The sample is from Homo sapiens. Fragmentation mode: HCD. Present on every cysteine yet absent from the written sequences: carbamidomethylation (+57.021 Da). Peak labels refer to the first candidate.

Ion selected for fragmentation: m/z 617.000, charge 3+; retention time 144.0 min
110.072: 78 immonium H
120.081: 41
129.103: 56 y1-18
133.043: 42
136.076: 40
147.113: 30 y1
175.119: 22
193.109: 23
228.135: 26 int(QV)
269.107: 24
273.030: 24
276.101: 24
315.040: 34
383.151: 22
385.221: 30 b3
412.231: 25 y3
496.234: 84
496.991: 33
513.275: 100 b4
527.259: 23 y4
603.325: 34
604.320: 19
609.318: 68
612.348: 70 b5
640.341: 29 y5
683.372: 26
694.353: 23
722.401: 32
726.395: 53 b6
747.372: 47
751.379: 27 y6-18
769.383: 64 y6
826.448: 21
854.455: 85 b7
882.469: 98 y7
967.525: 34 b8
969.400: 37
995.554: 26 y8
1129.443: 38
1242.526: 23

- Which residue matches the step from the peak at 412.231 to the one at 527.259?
  The interval measures 115.028 and matches aspartate (D), residue mass 115.027.

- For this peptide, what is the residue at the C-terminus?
  Residue: lysine (K).

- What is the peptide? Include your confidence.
  RIDQVNQLLELDHQK
Certainty: strong, 90%

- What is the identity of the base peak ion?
  For m/z 513.275, the assignment is b4: the first 4 residues (RIDQ), charge 1+.

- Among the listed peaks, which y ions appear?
  y1, y3, y4, y5, y6, y7 and y8.

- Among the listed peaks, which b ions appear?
  b3, b4, b5, b6, b7 and b8.

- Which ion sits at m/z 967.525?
  Identity of m/z 967.525: b8 - the first 8 residues (RIDQVNQL), charge 1+.